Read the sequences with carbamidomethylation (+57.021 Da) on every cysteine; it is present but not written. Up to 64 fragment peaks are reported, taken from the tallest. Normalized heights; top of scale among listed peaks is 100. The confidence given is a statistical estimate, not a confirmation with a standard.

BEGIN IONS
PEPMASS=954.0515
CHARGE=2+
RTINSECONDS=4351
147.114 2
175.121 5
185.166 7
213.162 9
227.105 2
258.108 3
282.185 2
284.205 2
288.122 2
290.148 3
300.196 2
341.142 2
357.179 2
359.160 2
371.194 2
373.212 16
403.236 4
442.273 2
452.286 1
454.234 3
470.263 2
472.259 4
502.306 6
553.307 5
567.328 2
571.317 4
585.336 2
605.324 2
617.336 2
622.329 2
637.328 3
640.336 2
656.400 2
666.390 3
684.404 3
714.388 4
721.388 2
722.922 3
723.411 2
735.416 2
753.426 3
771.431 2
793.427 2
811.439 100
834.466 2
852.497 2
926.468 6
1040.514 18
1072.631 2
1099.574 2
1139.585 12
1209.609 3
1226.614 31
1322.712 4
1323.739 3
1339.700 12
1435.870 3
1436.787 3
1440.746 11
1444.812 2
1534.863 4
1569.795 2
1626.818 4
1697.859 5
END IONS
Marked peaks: 147.114 y1 +K, 373.212 y3 +PE, 1444.812 y13, 722.922 y13(2+), 213.162 b2 +VL, 300.196 b3 +S, 605.324 b11(2+), 1322.712 b12 +L, 1534.863 b14 +LV, 282.185 b3-H2O, 185.166 a2
Candidate: VLSYPAHEQIALLVPEK, high, 90%
Mass error: +16.8 ppm
Matched intensity: 14%
Bond coverage: 7 of 16
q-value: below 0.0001
From protein: Endoplasmic reticulum aminopeptidase 2 (ERAP2, Q6P179)
Residues: 139-155
Organism: Homo sapiens
Measured neutral mass: 1906.088 Da
Residues the ladder does not order: V1-L2, P5-A11, L13-V14, P15-E16

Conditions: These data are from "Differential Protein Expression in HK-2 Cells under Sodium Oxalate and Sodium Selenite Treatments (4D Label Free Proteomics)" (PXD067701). Derived from Homo sapiens. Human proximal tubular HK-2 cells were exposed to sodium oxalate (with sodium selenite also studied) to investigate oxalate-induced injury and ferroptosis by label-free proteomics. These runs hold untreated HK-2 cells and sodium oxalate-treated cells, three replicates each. Conditions of this sample: strain: HK-2; material: cells; treatment: sodium oxalate. The sample was digested using trypsin. These are HCD spectra acquired on Q Exactive.